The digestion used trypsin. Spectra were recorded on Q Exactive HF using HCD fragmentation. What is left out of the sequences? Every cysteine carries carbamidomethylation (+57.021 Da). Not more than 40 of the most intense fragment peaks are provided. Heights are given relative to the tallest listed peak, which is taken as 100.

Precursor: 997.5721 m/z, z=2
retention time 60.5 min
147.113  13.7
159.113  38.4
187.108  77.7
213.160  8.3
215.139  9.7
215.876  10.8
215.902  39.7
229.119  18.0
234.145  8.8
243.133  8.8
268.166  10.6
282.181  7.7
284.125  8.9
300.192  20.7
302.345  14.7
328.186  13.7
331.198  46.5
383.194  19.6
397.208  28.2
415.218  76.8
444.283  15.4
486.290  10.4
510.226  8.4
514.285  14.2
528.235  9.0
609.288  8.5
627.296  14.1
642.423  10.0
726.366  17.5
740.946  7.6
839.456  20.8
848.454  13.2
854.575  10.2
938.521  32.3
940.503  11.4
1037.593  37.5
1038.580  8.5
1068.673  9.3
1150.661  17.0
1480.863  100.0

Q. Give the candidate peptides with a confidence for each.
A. SVLDVPDSIDVVIVVIPSK
Confidence: 0.99

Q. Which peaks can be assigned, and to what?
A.
| m/z | ion |
|---|---|
| 147.113 | y1 |
| 159.113 | a2 |
| 187.108 | b2 |
| 213.160 | VL internal |
| 229.119 | LD internal |
| 234.145 | y2 |
| 282.181 | b3-H2O |
| 300.192 | b3 |
| 328.186 | VLD internal |
| 331.198 | y3 |
| 397.208 | b4-H2O |
| 415.218 | b4 |
| 444.283 | y4 |
| 486.290 | a5 |
| 514.285 | b5 |
| 627.296 | PDSIDV internal |
| 642.423 | y6 |
| 726.366 | b7 |
| 854.575 | y8 |
| 1068.673 | y10 |
| 1480.863 | y14 |